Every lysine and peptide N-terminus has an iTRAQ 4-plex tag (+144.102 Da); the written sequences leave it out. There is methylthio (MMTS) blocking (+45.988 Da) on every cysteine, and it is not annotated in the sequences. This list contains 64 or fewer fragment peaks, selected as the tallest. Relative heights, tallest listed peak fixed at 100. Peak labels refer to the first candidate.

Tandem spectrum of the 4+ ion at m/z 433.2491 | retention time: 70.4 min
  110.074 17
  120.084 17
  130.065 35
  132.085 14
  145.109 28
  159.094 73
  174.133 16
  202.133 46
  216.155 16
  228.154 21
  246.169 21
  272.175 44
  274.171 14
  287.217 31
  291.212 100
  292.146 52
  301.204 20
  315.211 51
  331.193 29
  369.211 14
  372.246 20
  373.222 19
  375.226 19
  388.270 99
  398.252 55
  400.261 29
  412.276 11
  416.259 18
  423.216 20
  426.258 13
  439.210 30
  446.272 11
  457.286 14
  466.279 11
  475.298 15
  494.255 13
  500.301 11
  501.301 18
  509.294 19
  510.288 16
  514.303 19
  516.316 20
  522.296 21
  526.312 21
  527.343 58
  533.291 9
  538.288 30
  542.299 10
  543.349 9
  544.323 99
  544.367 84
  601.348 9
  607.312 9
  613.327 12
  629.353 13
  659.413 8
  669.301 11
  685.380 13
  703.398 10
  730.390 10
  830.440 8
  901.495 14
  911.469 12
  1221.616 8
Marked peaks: [(291.212, "y1"), (388.270, "a3"), (544.323, "b4"), (544.367, "y3"), (159.094, "imm W"), (527.343, "y3-17"), (398.252, "b3-18"), (315.211, "b2"), (202.133, "b1"), (287.217, "a2"), (145.109, "tag ion"), (526.312, "b4-18"), (416.259, "b3"), (510.288, "y13(3+)"), (174.133, "a1"), (901.495, "y8"), (730.390, "b5")]
Interpretation: GLTQWVAGGGDPRK, 90%
Formula: C71[13C]6H124N22[15N]2O21; Cleavages seen: 8 of 13; From protein: Transaldolase (tal, A0A2W1K779); Location: 180-193; Species: Acidithiobacillus ferrooxidans

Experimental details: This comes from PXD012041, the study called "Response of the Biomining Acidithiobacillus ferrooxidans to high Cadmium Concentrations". The sample is from Acidithiobacillus ferrooxidans ATCC 53993. The sample: strain: ATCC 53993; material: cells; itraq mix: control (114), adapted to 100 mM CdSO4 (115), 60 min shock in 75 mM CdSO4 (116). The proteins were cleaved with trypsin. Instrument = TripleTOF 5600.